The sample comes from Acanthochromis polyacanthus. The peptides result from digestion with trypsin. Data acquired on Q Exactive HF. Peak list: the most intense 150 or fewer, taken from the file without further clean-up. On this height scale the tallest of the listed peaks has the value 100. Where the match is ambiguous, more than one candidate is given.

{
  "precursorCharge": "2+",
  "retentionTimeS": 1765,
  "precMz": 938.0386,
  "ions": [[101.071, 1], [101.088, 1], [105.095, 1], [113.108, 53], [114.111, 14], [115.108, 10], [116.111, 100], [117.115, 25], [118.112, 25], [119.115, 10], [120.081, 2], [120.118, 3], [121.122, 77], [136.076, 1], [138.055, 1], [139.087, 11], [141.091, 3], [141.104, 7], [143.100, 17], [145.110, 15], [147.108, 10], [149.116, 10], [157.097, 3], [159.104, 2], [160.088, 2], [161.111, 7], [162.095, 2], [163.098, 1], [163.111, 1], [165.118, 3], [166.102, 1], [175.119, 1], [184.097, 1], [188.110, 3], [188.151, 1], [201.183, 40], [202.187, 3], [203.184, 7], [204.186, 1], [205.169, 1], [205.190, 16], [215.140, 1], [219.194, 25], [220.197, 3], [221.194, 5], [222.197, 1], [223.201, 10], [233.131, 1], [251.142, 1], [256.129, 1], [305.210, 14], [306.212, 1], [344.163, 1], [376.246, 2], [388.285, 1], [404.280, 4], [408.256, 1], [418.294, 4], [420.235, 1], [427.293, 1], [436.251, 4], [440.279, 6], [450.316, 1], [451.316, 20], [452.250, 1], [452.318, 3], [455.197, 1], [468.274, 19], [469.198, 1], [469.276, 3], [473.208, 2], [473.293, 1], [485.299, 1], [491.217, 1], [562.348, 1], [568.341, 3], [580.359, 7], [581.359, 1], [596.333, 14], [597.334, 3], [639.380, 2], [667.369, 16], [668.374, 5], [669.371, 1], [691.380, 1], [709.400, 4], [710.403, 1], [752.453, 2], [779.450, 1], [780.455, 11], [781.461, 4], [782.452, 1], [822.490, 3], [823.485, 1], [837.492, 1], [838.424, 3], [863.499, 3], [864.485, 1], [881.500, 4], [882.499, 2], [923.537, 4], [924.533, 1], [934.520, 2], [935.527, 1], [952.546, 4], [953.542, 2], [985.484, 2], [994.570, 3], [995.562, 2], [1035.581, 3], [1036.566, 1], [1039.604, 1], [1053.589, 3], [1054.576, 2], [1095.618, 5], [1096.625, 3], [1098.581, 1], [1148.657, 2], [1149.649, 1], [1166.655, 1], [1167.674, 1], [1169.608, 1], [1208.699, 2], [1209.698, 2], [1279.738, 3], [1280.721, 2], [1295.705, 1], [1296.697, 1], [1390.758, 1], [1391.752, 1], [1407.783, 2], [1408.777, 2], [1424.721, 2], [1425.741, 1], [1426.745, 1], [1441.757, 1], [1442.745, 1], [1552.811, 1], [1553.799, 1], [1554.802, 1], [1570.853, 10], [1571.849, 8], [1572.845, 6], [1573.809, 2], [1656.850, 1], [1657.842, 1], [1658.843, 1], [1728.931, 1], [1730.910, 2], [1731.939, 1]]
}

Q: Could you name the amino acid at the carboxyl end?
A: Lysine, K.

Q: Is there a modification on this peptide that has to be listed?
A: Yes, report an iTRAQ 8-plex tag on the N-terminus and an iTRAQ 8-plex tag on K11.

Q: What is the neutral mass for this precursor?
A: 1874.063 Da [(m/z − 1.00728) × 2].

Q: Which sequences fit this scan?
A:
#1 (+304.21)-YQAITATLEEK(+304.21), probability 99%

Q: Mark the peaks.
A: y1 451.32, y2 580.36, y3 709.40, y4 822.49, y5 923.54, y6 994.57, y7 1095.62, y8 1208.70, y9 1279.74, y10 1407.78, b1 468.27, b2 596.33, b3 667.37, b4 780.46, b5 881.50, b6 952.55, b7 1053.59, b8 1166.66, b9 1295.71, y2-H2O 562.35, y10-NH3 1390.76, b5-H2O 863.50, b6-H2O 934.52, b7-H2O 1035.58, b7-NH3 1036.57, b8-H2O 1148.66, a1 440.28, a2 568.34, a3 639.38, a4 752.45, Imm-Q 101.07, Imm-Y 136.08, whole tag 305.21, tag reporter 113.11, tag reporter 114.11, tag reporter 115.11, tag reporter 116.11, tag reporter 117.12, tag reporter 118.11, tag reporter 119.12, tag reporter 120.12, tag reporter 121.12, whole tag iso1 306.21, y1 iso1 452.32, b1 iso1 469.28, y2 iso1 581.36, b2 iso1 597.33, b3 iso1 668.37, b3 iso2 669.37, y3 iso1 710.40, b4 iso1 781.46, b5 iso1 882.50, y5 iso1 924.53, b6-H2O iso1 935.53, b6 iso1 953.54, y7 iso1 1096.63, y8 iso1 1209.70, y10-NH3 iso1 1391.75, y10 iso1 1408.78

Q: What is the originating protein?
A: Large ribosomal subunit protein uL13 (A0A3Q1F1P0), residues 151 to 161.